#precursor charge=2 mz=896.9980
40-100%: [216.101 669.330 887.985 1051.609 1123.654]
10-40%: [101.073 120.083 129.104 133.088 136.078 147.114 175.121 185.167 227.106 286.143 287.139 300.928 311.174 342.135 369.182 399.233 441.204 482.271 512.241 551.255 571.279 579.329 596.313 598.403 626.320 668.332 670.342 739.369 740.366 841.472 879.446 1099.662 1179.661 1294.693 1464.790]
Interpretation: QSLGLDQPIYVQYIR [firm]
Formula: C82H129N21O24
Monoisotopic mass: 1791.9519 Da
Cleavages seen: 8 of 14
Organism: Brochothrix thermosphacta
Precursor neutral mass: 1791.981 Da
Stretches of unproven order: Q1-S2, G4-L5, P8-I9, Y10-V11, Q12-I14
Peaks accounted for: y8 = 1051.609 | b2 = 216.101 | prec-H2O^2+ = 887.985 | b4-NH3 = 369.182 | y10 = 1294.693 | y9 = 1179.661 | immonium Y = 136.078 | y1 = 175.121 | y6 = 841.472 | a1 = 101.073 | y12 = 1464.790 | y4 = 579.329 | b6-H2O = 596.313 | b3-H2O = 311.174 | b5-NH3 = 482.271 | int(GLD) = 286.143

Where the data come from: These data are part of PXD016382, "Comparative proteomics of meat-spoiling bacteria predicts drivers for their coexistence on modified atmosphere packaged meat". The sample: material: bacterial cells; medium: meat simulation medium; time: exponential growth phase. Proteolytic enzyme: trypsin. The peptide ions were fragmented by HCD; the mass spectrometer was Q Exactive HF-X.